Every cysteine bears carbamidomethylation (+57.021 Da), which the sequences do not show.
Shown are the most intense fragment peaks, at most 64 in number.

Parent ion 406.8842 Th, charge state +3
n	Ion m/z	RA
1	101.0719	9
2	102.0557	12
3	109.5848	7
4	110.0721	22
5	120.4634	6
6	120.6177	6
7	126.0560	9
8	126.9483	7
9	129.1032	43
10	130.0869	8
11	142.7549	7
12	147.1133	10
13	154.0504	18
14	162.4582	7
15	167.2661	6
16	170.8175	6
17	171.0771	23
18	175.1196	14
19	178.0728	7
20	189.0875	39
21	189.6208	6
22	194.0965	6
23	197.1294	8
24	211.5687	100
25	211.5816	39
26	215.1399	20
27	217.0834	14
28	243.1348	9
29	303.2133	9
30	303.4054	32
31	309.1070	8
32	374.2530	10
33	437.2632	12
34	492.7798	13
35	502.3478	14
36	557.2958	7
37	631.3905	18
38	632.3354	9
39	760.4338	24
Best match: SEELEEAKRK (prob. 99%)
Elemental formula: C50H87N15O20 | Explained intensity: 36% | Cleavages seen: 7 of 9 | Measured neutral mass: 1217.631 Da
Explained peaks:
ion	m/z
E immonium	102.06
y1-H2O	129.10
y1-NH3	130.09
y1	147.11
a2	189.09
b2	217.08
y2	303.21
y7(2+)	437.26
y8-H2O(2+)	492.78
y4	502.35
y9-H2O(2+)	557.30
y5	631.39
y6	760.43

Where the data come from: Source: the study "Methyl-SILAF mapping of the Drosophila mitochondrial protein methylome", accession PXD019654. Taxonomy: Drosophila melanogaster. Digest: trypsin. Fragmentation used: HCD.